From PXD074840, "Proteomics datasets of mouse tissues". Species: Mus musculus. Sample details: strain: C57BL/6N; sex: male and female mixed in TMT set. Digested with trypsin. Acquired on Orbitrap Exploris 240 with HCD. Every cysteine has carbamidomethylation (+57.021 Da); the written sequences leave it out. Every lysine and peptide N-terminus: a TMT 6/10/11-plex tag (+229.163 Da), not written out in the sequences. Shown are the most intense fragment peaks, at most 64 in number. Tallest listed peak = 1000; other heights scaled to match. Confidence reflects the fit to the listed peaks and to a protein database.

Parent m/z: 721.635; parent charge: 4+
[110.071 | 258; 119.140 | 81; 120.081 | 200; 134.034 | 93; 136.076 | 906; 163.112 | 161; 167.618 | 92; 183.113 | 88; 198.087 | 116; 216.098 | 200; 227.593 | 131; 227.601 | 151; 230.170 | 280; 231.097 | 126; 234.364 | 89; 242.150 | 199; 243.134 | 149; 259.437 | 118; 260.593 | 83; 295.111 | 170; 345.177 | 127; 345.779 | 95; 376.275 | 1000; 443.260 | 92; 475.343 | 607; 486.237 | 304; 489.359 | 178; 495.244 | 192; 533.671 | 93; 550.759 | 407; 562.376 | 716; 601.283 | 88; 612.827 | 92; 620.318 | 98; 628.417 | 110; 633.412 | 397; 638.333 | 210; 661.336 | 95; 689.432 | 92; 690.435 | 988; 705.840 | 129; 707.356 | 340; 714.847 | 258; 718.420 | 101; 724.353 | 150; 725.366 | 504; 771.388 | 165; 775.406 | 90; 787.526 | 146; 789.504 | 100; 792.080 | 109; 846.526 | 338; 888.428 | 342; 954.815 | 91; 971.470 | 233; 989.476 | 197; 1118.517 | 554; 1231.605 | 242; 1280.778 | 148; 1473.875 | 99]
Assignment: SFSSSYTELQSIMYALGVGASVK [99%]
Matched intensity: 66%; Cleavages seen: 13 of 22; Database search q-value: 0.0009; Taxon: Mus musculus; Measured neutral mass: 2882.511 Da; Cleavage: one end was not made by the enzyme
Marked peaks: 120.081: immonium F; 136.076: immonium Y; 198.087: internal QS-H2O; 216.098: internal QS; 230.170: intact tag; 231.097: internal TE; 242.150: internal LQ; 243.134: internal EL; 295.111: internal MY; 376.275: y1; 475.343: y2; 562.376: y3; 620.318: b4-H2O; 633.412: y4; 638.333: b4; 690.435: y5; 707.356: b5-H2O; 725.366: b5; 789.504: y6; 846.526: y7; 888.428: b6; 971.470: b7-H2O; 989.476: b7; 1118.517: b8; 1231.605: b9